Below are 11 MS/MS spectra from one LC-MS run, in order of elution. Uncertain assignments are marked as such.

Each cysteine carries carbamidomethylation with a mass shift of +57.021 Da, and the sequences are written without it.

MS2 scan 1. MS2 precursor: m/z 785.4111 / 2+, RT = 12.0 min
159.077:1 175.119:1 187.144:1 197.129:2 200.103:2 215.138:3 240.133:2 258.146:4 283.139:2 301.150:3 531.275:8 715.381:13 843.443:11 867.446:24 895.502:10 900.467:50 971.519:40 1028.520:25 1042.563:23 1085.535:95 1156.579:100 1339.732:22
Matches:
1. LTAQAGGAGGAGGAGGAAVR	probable, 90%
Molecular formula: C63H108N24O23 | Mass error: +3.6 ppm | Order not shown by the fragments: L1-T2, A3-Q4, G7-A8, G10-A11, G12-V19
Explained peaks:
- y1 +R, 175.119
- y9, 715.381
- y11 +GA, 843.443
- y12 +G, 900.467
- y14 +GA, 1028.520
- y15 +G, 1085.535
- y16 +A, 1156.579
- b2 +LT, 215.138
- b2-H2O, 197.129
- a2, 187.144
- internal-AQ, 200.103
- internal-TAQ-H2O, 283.139
- internal-TAQ, 301.150

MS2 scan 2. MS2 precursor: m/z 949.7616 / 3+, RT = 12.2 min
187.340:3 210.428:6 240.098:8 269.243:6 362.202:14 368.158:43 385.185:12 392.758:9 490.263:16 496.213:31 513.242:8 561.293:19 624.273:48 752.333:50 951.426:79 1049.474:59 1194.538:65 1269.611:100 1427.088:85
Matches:
1. [Gln->pyro-Glu]-QQQQQQQAATAAAGSSSGSSGGSEAAGASGAK	probable, 90%
Molecular formula: C110H179N39O50 | Mass error: -1.2 ppm | Order not shown by the fragments: Q1-Q2, Q7-A8, A9-A11, A12-S19, S20-A25, G27-A28, S29-K32
Explained peaks:
- y4, 362.202
- y6 +GA, 490.263
- y7 +A, 561.293
- y13, 1049.474
- b2 +[Gln->pyro-Glu]-QQ, 240.098
- b3 +Q, 368.158
- b4 +Q, 496.213
- b5 +Q, 624.273
- b6 +Q, 752.333
- b8 +QA, 951.426
- b11 +ATA, 1194.538
- internal-QQQ, 385.185
- internal-QQQQ, 513.242

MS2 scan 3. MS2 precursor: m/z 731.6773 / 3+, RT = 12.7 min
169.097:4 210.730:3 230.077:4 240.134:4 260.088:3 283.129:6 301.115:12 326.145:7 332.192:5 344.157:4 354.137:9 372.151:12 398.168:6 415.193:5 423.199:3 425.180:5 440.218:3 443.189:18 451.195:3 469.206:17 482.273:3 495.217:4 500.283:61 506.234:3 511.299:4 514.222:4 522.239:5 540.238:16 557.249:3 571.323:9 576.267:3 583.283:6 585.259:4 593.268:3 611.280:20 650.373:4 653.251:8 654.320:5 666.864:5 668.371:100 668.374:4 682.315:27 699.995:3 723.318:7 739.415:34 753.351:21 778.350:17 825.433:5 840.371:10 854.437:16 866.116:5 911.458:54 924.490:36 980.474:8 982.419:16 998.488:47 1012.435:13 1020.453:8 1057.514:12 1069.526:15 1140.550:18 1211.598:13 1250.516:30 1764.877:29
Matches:
1. GGDAAAPAAGGDAAAASGDAPAPAGGAK	secure, 99%
Molecular formula: C89H141N29O36 | Mass error: +0.3 ppm | Order not shown by the fragments: G1-D3, G10-A13, P23-A24, G25-K28
Explained peaks:
- y4, 332.192
- y6 +PA, 500.283
- y7 +A, 571.323
- y8 +P, 668.371
- y9 +A, 739.415
- y10 +D, 854.437
- y11 +G, 911.458
- y12 +S, 998.488
- y13 +A, 1069.526
- y15 +AA, 1211.598
- b3 +GGD, 230.077
- b4 +A, 301.115
- b5 +A, 372.151
- b6 +A, 443.189
- b7 +P, 540.238
- b8 +A, 611.280
- b9 +A, 682.315
- b13, 982.419
- y12-H2O, 980.474
- b5-H2O, 354.137
- b6-H2O, 425.180
- b8-H2O, 593.268
- b11-H2O, 778.350
- a5, 344.157
- a6, 415.193
- a8, 583.283
- a9, 654.320
- internal-AP, 169.097
- internal-AAP, 240.134
- internal-SGD, 260.088
- internal-PAAGGD, 469.206

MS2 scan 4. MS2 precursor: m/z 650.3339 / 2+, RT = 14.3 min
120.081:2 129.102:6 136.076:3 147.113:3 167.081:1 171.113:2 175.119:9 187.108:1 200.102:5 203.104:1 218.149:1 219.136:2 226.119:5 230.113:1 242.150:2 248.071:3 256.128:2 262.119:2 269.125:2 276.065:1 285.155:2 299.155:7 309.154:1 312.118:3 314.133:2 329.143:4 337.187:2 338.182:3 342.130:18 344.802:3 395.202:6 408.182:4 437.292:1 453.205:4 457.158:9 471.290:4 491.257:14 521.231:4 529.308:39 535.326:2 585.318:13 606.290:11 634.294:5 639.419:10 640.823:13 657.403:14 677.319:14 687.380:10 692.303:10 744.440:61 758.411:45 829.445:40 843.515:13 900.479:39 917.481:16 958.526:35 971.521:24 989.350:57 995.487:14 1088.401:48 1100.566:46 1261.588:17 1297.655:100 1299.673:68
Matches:
1. AQEAAAAAAVAAER	secure, 99%
Molecular formula: C53H90N18O20 | Mass error: -3.6 ppm | Order not shown by the fragments: A1-Q2, A8-E13
Explained peaks:
- y1 +R, 175.119
- y7, 687.380
- y8 +A, 758.411
- y9 +A, 829.445
- y10 +A, 900.479
- y11 +A, 971.521
- y12 +E, 1100.566
- b2 +AQ, 200.102
- b3 +E, 329.143
- y13-NH3²⁺, 606.290
- b3-NH3, 312.118
- b5-H2O, 453.205
- internal-AAV, 242.150
- internal-AAAA, 285.155

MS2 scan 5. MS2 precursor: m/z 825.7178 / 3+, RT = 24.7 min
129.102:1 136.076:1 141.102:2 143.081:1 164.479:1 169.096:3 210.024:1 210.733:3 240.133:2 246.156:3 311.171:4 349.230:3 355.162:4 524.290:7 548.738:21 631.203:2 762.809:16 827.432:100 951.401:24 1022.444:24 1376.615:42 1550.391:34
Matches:
1. AAAPAAAATSSASAPAADADNDDAFVR	uncertain, 60%
Explained peaks:
- y8, 951.401
- y9 +A, 1022.444
- y13, 1376.615
- b2 +AA, 143.081
- b4 +AP, 311.171
- b7 +AAA, 524.290
- internal-AAP, 240.133
- internal-PAAD, 355.162

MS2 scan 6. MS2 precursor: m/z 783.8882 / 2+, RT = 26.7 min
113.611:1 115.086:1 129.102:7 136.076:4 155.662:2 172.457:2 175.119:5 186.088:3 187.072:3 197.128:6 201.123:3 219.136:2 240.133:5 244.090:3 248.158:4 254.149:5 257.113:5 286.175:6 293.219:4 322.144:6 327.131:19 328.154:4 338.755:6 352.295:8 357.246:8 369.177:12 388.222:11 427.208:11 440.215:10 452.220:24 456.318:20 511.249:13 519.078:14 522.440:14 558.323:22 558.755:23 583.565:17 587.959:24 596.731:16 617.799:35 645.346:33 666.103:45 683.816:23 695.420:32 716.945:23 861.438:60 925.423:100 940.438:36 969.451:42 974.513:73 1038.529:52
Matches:
1. ADGTLAITDSGIGM[Oxidation]TK	probable, 90%
Molecular formula: C64H111N17O26S | Mass error: +0.7 ppm | Order not shown by the fragments: A1-D2, T4-A6, T8-I12, G13-M14, T15-K16
Explained peaks:
- y2 +TK, 248.158
- y4 +GM[Oxidation], 452.220
- y9, 925.423
- y10 +I, 1038.529
- b2 +AD, 187.072
- b3 +G, 244.090
- y1-H2O, 129.102
- y6-CH4SO, 558.323
- y10-CH4SO, 974.513
- b4-H2O, 327.131
- b5-H2O, 440.215
- b6-H2O, 511.249
- internal-TLA, 286.175

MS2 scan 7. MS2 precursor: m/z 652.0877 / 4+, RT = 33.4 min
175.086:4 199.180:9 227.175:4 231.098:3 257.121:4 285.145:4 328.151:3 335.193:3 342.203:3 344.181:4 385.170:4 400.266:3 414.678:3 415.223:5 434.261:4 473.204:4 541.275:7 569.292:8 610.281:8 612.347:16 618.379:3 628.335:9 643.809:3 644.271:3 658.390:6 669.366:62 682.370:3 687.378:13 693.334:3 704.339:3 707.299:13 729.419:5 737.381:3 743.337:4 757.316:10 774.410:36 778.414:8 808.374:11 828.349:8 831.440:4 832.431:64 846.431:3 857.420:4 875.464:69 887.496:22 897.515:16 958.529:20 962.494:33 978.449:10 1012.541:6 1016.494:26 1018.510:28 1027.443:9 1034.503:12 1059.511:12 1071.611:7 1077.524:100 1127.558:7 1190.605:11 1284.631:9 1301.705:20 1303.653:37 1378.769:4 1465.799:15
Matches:
1. GVHAMGGM[Oxidation]AAQIPIKDDPAANAAALAK	favoured, 70%
2. GVHAM[Oxidation]GGMAAQIPIKDDPAANAAALAK	outside chance, 20%
Same sequence; the site is what is uncertain.
Explained peaks (best match):
- y7, 658.390
- y8 +A, 729.419
- y10 +PA, 897.515
- y11 +D, 1012.541
- y13²⁺ +KD, 628.335
- y15 +PI, 1465.799
- b7, 610.281
- b8 +M[Oxidation], 757.316
- b9 +A, 828.349
- b9²⁺, 414.678
- b11 +AQ, 1027.443

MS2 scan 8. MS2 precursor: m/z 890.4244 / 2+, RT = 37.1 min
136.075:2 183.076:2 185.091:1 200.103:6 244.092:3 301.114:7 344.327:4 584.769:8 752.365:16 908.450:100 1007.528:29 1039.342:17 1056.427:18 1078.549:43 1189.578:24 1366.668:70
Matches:
1. DQGLCQAVGVSNFSAAR	probable, 90%
Molecular formula: C73H118N24O26S | Mass error: -1.5 ppm | Order not shown by the fragments: D1-Q2, C5-Q6, G9-V10, S11-R17
Explained peaks:
- y7, 752.365
- y9 +GV, 908.450
- y10 +V, 1007.528
- y11 +A, 1078.549
- y13 +CQ, 1366.668
- b2 +DQ, 244.092
- b3 +G, 301.114
- y12-NH3, 1189.578
- internal-QA, 200.103

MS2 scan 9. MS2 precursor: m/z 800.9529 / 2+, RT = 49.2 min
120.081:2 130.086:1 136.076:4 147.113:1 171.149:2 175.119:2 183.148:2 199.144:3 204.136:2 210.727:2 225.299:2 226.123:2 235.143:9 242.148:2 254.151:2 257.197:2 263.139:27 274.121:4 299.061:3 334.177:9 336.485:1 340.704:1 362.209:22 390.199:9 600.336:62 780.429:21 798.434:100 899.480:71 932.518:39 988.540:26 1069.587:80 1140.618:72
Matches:
1. YVVVAGITPTPLGEGK	secure, 99%
Molecular formula: C74H121N17O22 | Mass error: +2.5 ppm | Order not shown by the fragments: Y1-V2, G6-I7, P9-T10, P11-L12, G13-E14
Explained peaks:
- y1 +K, 147.113
- y2 +G, 204.136
- y4 +GE, 390.199
- y6 +PL, 600.336
- y8 +PT, 798.434
- y9 +T, 899.480
- y11 +GI, 1069.587
- y12 +A, 1140.618
- b2 +YV, 263.139
- b3 +V, 362.209
- y1-NH3, 130.086
- y8-H2O, 780.429
- a2, 235.143
- internal-VV-CO, 171.149
- internal-VV, 199.144
- internal-AGI, 242.148
- imm Y, 136.076

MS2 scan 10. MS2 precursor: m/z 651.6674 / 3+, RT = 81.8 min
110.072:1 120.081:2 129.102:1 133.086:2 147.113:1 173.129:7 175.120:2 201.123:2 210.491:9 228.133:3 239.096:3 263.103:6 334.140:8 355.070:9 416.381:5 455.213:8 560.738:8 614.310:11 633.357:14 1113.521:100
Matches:
1. SLLNADLIGFHTFDYAR	probable, 90%
Molecular formula: C90H133N23O26 | Mass error: +0.6 ppm | Order not shown by the fragments: S1-L2, L3-D6, G9-F10, H11-A16
Explained peaks:
- y1 +R, 175.120
- y7²⁺, 455.213
- y9 +GF, 1113.521
- b2 +SL, 201.123
- b6, 614.310
- a2, 173.129
- internal-LN, 228.133
- internal-FD, 263.103
- imm H, 110.072
- imm F, 120.081

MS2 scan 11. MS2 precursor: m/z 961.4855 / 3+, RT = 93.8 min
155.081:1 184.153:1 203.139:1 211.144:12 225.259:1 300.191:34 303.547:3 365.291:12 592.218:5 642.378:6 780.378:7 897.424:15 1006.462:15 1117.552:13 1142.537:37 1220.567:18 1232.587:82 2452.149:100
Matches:
1. GPLDNLADHLADPNHVNFATNGVSIPIA	probable, 90%
Molecular formula: C127H196N36O41 | Mass error: -0.4 ppm | Order not shown by the fragments: G1-P2, L3-A11, P13-N17, F18-G22, V23-I25, I27-A28
Explained peaks:
- y2 +IA, 203.139
- y3 +P, 300.191
- b2 +GP, 155.081
- b11, 1117.552
- b12 +D, 1232.587
- b17²⁺, 897.424
- b22²⁺, 1142.537
- b24-H2O, 2452.149
- internal-PL, 211.144

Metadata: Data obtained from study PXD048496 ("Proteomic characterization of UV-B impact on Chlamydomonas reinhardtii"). Sample organism: Chlamydomonas reinhardtii. Sample details: material: cells, membrane-enriched pellet; treatment: UV-B; time: 16 h; medium: High Salt Medium. Digest: trypsin. MS/MS acquired on Q Exactive HF.